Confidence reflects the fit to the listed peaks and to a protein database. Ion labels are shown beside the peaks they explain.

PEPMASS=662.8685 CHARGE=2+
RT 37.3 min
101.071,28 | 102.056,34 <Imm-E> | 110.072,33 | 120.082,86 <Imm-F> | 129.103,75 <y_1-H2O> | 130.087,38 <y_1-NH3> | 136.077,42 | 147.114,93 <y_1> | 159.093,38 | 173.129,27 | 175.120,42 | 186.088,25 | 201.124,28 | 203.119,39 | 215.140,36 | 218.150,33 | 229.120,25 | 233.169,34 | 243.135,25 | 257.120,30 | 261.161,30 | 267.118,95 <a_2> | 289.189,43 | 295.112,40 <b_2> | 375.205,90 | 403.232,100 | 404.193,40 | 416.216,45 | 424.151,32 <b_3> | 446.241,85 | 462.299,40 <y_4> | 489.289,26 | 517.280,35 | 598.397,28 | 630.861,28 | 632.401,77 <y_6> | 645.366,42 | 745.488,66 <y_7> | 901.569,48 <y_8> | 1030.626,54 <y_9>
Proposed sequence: M[Oxidation]FEK[Formyl]LGITTIK (prob. 90%)
Calculated monoisotopic mass: 1323.7108 Da
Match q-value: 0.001
Protein match: Glycine amidinotransferase, mitochondrial (GATM, P50440)
Taxon: Homo sapiens
Neutral mass: 1323.722 Da

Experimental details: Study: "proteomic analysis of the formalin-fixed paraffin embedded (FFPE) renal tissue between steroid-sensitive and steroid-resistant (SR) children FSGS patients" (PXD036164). Sample: Homo sapiens. Recorded for this sample: material: kidney biopsy, formalin-fixed paraffin-embedded; clinical group: focal segmental glomerulosclerosis (children). Peptides were generated by digestion with trypsin. MS/MS on Q Exactive HF, fragmentation by HCD.